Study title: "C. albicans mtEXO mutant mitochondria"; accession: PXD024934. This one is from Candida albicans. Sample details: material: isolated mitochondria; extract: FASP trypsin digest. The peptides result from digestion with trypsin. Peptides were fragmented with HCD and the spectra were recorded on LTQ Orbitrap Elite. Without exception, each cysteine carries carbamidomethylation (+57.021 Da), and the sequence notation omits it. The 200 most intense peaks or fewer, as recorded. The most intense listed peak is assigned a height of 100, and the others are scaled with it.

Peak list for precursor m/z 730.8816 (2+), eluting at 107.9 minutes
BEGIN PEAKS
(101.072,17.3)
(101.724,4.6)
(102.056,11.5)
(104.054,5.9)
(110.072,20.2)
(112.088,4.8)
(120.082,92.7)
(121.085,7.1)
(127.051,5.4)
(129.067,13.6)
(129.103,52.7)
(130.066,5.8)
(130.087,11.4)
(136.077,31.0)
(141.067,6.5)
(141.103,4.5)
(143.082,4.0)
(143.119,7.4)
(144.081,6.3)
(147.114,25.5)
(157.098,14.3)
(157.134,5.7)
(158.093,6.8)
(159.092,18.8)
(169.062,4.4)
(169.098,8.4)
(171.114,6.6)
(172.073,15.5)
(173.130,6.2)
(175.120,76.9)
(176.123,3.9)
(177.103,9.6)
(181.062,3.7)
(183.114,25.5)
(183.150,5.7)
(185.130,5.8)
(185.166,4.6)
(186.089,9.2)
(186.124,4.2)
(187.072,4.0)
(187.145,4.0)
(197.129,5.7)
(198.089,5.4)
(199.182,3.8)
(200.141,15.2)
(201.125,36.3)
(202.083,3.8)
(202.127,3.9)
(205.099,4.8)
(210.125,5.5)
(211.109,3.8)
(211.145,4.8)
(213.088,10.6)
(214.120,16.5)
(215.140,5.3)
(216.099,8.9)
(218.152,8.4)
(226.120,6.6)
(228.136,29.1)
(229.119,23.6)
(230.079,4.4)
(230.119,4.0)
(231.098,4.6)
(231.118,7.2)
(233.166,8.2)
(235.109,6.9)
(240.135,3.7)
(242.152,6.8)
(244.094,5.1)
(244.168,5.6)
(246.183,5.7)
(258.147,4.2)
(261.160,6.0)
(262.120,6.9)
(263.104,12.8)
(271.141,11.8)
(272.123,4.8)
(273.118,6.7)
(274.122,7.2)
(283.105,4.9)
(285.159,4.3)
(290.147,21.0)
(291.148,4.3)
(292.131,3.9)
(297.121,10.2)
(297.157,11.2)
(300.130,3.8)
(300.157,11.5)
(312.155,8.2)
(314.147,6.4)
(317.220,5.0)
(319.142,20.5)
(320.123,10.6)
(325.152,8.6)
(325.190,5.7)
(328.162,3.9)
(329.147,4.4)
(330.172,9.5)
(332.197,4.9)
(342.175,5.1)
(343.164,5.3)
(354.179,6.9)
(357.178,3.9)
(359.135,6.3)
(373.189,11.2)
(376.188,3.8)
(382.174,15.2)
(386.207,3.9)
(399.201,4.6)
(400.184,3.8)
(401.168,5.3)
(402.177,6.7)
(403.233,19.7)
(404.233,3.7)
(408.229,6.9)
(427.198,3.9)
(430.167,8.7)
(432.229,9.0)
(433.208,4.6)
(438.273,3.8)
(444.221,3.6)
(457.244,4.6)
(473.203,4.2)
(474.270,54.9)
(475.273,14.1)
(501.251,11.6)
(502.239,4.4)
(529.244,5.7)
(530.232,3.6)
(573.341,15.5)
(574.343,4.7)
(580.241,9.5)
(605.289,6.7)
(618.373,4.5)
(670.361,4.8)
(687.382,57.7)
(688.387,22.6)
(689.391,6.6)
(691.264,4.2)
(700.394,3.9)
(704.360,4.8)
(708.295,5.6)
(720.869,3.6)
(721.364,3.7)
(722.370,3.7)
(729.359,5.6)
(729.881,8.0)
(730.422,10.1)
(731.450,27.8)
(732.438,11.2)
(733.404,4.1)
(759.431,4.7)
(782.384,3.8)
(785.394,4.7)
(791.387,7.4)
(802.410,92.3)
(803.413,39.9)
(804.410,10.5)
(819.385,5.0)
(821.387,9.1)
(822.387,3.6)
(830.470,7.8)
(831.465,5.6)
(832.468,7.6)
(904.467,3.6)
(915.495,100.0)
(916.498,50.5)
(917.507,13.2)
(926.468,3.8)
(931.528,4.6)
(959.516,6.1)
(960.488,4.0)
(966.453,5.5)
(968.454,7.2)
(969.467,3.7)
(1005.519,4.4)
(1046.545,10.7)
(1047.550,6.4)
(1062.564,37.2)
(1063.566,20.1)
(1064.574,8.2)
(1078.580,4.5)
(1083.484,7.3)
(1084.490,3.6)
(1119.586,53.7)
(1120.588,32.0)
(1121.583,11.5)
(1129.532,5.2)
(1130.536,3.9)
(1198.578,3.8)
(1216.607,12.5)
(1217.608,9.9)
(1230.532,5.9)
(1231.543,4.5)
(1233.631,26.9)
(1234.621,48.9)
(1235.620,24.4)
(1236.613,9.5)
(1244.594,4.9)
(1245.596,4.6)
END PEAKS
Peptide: AGVNGFLDNVALDR - 99%
Modified residues: none
Theoretical neutral mass: 1459.7419 Da
Precursor error: +4.6 ppm
Share of listed intensity explained: 60%
Bond coverage: 12 of 13
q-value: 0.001
From protein: ATP synthase subunit alpha (ATP1, A0A1D8PDC4)
Location: 485-498
Protein's organism: Candida albicans
Neutral mass: 1459.749 Da
Peptide ends: one end was not made by the enzyme
Fragment annotation: a2 (101.072), immonium R-NH3 (112.088), immonium F (120.082), immonium F iso1 (121.085), b2 (129.067), int GV-CO (129.103), int VA-CO (143.119), int GV (157.098), int AL-CO (157.134), y1-NH3 (158.093), int VA (171.114), int NG (172.073), y1 (175.120), y1 iso1 (176.123), int GF-CO (177.103), int AL (185.130), int VN-CO (186.124), a3 (200.141), int LD-CO (201.125), int DN-CO (202.083), int LD-CO iso1 (202.127), int GF (205.099), b3-H2O (210.125), int VN (214.120), b3 (228.136), int LD (229.119), int DN (230.079), int FL-CO (233.166), int FL (261.160), int GVN (271.141), y2-NH3 (273.118), int NVA (285.159), y2 (290.147), y2 iso1 (291.148), int ALD (300.157), int NGF (319.142), b4-NH3 (325.152), int GVNG (328.162), int DNV (329.147), int LDN (343.164), int FLD (376.188), b5-NH3 (382.174), y3-NH3 (386.207), b5 (399.201), int DNVA (400.184), y3 (403.233), int NGFL (432.229), int GFLD (433.208), y4-NH3 (457.244), y4 (474.270), y4 iso1 (475.273), b6-NH3 (529.244), y5 (573.341), y5 iso1 (574.343), y6-NH3 (670.361), y6 (687.382), y6 iso1 (688.387), y6 iso2 (689.391), y7 (802.410), y7 iso1 (803.413), y7 iso2 (804.410), y8 (915.495), y8 iso1 (916.498), y8 iso2 (917.507), y9 (1062.564), y9 iso1 (1063.566), y9 iso2 (1064.574), y10 (1119.586), y10 iso1 (1120.588), y10 iso2 (1121.583), y11-NH3 (1216.607), y11-NH3 iso1 (1217.608), y11 (1233.631)